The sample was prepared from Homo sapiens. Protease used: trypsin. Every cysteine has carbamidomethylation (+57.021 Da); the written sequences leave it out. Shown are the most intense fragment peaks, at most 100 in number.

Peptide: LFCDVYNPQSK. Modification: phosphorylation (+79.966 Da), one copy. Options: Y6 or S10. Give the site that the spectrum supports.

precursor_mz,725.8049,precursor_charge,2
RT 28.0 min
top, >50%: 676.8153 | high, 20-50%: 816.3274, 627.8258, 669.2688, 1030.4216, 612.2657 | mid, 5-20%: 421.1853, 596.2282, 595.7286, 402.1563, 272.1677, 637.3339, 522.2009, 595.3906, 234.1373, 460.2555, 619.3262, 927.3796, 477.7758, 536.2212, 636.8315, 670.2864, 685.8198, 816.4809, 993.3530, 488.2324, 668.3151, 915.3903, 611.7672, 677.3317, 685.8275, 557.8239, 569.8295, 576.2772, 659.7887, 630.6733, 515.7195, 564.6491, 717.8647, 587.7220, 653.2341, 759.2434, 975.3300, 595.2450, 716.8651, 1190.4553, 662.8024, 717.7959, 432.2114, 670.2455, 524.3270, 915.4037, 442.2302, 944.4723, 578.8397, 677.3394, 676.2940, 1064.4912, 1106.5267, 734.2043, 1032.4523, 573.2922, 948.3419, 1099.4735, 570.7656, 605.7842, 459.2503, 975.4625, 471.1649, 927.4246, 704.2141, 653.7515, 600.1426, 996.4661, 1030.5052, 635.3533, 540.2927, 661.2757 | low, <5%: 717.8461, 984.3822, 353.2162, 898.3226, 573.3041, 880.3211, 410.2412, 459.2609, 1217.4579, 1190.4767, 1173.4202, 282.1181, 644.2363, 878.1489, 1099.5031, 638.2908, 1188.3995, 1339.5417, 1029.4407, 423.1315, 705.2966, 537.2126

On the basis of y4 at 459.2609, y5 at 573.3041 and b9 at 1217.4579, the site that fits is Y6, not S10. Modification site Y6, peptide LFCDVY[Phospho]NPQSK.

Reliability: firm
Peak labels: b3 421.1853, internal FCD 423.1315, y4-NH3 442.2302, y4 459.2609, y8++ 515.7195, internal FCDV 522.2009, b4 536.2212, y5 573.3041, y9++ 595.7286, y9++ isotope 596.2282, y10++ 669.2688, p-H3PO4++ 676.8153, y6 816.3274, y7 915.4037, b7-NH3 975.3300, y8 1030.4216, y9-NH3 1173.4202, y9 1190.4553, b9 1217.4579